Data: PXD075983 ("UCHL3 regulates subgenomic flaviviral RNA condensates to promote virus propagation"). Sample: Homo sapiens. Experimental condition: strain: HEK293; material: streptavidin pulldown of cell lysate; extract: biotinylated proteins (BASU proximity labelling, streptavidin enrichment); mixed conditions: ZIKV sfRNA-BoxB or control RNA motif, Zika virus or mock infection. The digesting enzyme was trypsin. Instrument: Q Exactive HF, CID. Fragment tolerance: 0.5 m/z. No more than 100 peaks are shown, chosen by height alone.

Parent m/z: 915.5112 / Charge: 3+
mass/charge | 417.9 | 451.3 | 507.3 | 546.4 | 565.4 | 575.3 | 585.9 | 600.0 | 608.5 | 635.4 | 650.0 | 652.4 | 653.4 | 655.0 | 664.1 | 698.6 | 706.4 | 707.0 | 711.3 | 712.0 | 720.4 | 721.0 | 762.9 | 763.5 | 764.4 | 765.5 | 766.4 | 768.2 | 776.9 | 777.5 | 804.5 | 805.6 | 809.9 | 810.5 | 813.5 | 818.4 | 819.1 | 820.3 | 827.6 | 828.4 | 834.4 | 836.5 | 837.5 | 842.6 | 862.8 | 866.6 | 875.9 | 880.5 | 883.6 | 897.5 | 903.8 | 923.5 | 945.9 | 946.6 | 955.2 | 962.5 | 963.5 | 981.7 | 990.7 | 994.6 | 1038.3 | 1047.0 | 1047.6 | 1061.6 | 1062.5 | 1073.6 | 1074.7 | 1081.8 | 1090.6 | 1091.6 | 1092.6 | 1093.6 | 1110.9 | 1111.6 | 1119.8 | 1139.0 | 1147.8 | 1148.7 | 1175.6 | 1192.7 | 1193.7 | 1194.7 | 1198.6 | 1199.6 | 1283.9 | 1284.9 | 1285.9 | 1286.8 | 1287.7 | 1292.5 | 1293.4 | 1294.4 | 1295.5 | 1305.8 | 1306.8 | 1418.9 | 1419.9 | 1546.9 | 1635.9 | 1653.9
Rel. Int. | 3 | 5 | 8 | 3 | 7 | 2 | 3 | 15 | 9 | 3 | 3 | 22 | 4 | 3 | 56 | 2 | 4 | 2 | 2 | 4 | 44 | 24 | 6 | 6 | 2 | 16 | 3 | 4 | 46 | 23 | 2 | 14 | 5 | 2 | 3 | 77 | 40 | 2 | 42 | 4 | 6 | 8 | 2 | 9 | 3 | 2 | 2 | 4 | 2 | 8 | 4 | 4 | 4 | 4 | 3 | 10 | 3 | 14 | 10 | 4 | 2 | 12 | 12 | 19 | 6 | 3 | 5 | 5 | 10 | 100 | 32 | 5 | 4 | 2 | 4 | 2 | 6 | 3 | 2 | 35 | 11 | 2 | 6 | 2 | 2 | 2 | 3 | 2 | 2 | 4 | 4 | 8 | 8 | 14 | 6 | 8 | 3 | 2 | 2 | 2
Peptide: [+304.2071]-SDQQAQVHQLLTPASAISNK[+304.2071]
Match probability: 0.99
Also possible: none close
PTMs: a TMTpro tag on the N-terminus and a TMTpro tag on K20; Calculated monoisotopic mass: 2743.5114 Da; Intensity explained: 70%; Cleavages seen: 17 of 19; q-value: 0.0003; From protein: Trinucleotide repeat-containing gene 6A protein (TNRC6A, Q8NDV7); Organism: Homo sapiens; Observed mass: 2743.512 Da
Marked peaks:
451.3  y1 +K[+304.2071]
565.4  y2 +N
652.4  y3 +S
765.5  y4 +I
836.5  y5 +A
923.5  y6 +S
994.6  y7 +A
1091.6  y8 +P
546.4  y8++
1192.7  y9 +T
1305.8  y10 +L
1418.9  y11 +L
1546.9  y12 +Q
842.6  y13++ +H
1119.8  y18++
507.3  b2 +[+304.2071]-SD
763.5  b4 +QQ
834.4  b5 +A
962.5  b6 +Q
1061.6  b7 +V
1198.6  b8 +H
600.0  b8++
664.1  b9++ +Q
720.4  b10++ +L
776.9  b11++ +L
1653.9  b12 +T
827.6  b12++
955.2  b15++ +PAS
990.7  b16++ +A
1090.6  b18++ +IS
1147.8  b19++ +N
1073.6  y8-H2O
1074.7  y8-NH3
818.4  b12-H2O++
981.7  b16-H2O++
764.4  b4 M+1
766.4  y4 M+1
837.5  y5 M+1
963.5  b6 M+1
1062.5  b7 M+1
1092.6  y8 M+1
1193.7  y9 M+1
1199.6  b8 M+1
1306.8  y10 M+1
1419.9  y11 M+1